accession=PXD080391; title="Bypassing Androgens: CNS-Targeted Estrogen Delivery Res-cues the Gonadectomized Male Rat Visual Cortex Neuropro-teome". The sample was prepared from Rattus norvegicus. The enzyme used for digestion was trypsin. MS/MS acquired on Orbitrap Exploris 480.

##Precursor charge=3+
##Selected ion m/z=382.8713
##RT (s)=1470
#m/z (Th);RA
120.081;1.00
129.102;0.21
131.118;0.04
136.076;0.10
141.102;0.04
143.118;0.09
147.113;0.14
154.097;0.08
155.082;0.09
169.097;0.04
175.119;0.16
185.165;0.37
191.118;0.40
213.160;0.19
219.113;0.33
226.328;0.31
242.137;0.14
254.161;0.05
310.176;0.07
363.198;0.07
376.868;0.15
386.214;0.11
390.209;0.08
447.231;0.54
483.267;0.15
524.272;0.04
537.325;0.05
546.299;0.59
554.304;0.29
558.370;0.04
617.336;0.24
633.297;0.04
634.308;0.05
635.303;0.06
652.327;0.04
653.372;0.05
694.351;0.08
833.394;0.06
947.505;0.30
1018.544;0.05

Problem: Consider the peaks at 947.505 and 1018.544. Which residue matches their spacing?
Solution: Difference 71.039, in line with alanine (A) (residue mass 71.037).

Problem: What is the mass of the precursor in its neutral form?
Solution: M = (m/z − 1.00728) × 3 = 1145.592 Da.

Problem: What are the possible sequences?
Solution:
- QAPRPSFSTR: 99%

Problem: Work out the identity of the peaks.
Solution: 120.081 -> F immonium | 175.119 -> y1 | 363.198 -> y3 | 376.868 -> parent-H2O+++ | 694.351 -> y6 | 947.505 -> y8 | 1018.544 -> y9
Probably co-isolated: IVAPPGGR, 2+, precursor 383.73. Ions: 213.160 -> b2 | 386.214 -> y4 | 483.267 -> y5 | 554.304 -> y6 | 653.372 -> y7